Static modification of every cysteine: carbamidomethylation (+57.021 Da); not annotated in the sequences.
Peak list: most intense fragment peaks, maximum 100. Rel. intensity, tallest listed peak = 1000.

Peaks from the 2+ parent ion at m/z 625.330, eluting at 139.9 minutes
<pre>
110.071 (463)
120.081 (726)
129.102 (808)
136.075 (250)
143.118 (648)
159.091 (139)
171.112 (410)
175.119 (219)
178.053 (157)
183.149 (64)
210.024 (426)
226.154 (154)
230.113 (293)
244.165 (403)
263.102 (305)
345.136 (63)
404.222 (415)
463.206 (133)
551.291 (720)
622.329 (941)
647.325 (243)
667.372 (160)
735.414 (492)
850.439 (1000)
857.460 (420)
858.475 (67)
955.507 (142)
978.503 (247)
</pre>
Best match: GLTQDLAFGTAR (prob. 99%)
Modifications: none; Formula: C54H88N16O18; Monoisotopic mass: 1248.6463 Da; Share of listed intensity explained: 62%; Backbone bonds with an ion: 8 of 11; Protein's organism: Pseudomonas putida; Measured neutral mass: 1248.645 Da
Ions assigned:
175.119 → y1
404.222 → y4
551.291 → y5
622.329 → y6
735.414 → y7
850.439 → y8
978.503 → y9
171.112 → b2
143.118 → a2
244.165 → a3
230.113 → internal-TQ
120.081 → Imm-F

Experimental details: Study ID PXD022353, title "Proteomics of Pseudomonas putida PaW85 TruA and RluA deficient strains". Organism of origin: Pseudomonas putida KT2440. The protein sample was treated with trypsin for digestion. The instrument was LTQ Orbitrap XL.